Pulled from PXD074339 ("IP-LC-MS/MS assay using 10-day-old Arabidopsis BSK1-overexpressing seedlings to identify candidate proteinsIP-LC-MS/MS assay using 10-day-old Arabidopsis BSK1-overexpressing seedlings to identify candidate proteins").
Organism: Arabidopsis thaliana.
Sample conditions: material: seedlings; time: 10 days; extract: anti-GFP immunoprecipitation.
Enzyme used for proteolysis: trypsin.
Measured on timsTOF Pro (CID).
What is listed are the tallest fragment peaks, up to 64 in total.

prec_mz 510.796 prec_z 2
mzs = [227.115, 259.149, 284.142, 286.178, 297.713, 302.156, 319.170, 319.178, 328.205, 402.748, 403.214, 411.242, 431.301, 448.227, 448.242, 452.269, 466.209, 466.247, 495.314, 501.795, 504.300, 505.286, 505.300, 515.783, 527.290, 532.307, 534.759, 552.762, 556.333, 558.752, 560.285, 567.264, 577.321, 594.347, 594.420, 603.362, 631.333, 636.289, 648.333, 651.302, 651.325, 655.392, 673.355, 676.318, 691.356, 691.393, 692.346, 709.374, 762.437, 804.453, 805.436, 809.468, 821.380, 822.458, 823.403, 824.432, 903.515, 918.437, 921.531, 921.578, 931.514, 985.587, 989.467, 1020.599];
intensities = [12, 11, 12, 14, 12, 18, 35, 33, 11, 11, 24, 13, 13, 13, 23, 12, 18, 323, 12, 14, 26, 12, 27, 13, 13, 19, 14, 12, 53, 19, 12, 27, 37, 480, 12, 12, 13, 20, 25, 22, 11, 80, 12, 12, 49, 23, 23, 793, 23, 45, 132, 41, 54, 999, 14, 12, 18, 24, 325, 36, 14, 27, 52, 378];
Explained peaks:
y7 822.46
y6 709.37
y5 594.35
precursor 1020.60
y8 921.53
y4 466.25
y7-NH3 805.44
y6-H2O 691.36
y7-H2O 804.45
y5-NH3 577.32
y3 319.18
y7-NH3++ 403.21
y4-H2O 448.24
y6-NH3 692.35
y8-H2O 903.52
precursor-H2O++ 501.80
y8-H2O++ 452.27
Proposed peptides:
1. VVLDKFSGR: 99%
Mods: none
Share of listed intensity explained: 79%
Neutral mass: 1019.577 Da
Order not fixed by the main ion series: S7-R9